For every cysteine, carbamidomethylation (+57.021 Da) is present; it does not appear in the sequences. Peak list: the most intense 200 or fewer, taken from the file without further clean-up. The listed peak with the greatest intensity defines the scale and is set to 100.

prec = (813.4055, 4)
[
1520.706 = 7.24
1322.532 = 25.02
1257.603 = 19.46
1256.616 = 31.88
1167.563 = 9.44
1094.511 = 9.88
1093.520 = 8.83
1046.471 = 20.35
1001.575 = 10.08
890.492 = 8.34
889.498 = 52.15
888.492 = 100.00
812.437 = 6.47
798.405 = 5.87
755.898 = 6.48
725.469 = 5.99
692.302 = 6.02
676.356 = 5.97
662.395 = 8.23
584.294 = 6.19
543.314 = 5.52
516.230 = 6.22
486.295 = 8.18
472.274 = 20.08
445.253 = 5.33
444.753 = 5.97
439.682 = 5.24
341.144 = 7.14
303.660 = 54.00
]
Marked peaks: y11 1256.616, y9 1046.471, y4 472.274, b10 1167.563, b10++ 584.294, b12++ 676.356, y5 543.314
Top candidate: LHHVTTIYSDIAELNWTPISDWDAPLDK (uncertain)
Observed mass: 3249.593 Da

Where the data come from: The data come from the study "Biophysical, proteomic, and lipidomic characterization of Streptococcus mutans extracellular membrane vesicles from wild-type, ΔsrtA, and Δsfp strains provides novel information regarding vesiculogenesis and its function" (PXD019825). The sample was taken from Streptococcus mutans serotype C. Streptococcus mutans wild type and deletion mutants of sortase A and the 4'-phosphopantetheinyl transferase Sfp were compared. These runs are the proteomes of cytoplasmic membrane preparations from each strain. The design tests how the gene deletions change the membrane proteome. Cleaved with trypsin. Spectra were acquired on Q Exactive HF.